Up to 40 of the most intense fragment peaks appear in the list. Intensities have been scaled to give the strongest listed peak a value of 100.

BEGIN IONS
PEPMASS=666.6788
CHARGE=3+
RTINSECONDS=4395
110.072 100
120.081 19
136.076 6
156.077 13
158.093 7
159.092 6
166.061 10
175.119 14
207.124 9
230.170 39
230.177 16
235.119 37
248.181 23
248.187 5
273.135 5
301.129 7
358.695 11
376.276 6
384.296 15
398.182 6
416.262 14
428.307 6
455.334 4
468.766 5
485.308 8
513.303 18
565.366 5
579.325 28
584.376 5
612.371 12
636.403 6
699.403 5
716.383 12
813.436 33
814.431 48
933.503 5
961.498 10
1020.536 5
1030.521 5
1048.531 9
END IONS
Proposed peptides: {"[+229.1629]-PWVSDFSHPHYLAGR": 0.99}
Modified residues: a TMT 6/10/11-plex tag on the N-terminus
Chemical formula: C91[13C]4H133N24[15N]O23
Precursor error: +1.8 ppm
Matched intensity: 81%
Protein's organism: Homo sapiens
Precursor neutral mass: 1997.015 Da
Order not shown by the fragments: P1-W2, L12-G14
Fragment matches:
175.119	y1
416.262	y4
579.325	y5
716.383	y6
358.695	y6 2+
813.436	y7
513.303	b2
612.371	b3
699.403	b4
814.431	b5
961.498	b6
1048.531	b7
158.093	y1-NH3
1030.521	b7-H2O
485.308	a2
584.376	a3
933.503	a6
1020.536	a7
207.124	int. HP-CO
235.119	int. HP
273.135	int. HY-CO
301.129	int. HY
398.182	int. PHY
110.072	imm(H)
120.081	imm(F)
136.076	imm(Y)
159.092	imm(W)
230.170	intact tag

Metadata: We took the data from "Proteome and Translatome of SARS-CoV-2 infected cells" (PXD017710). Sample from Homo sapiens. Sample conditions: run type: fraction series; material: cells; fraction: 8. The protein sample was treated with trypsin for digestion. Fragment spectra were generated by HCD and measured on Q Exactive HF.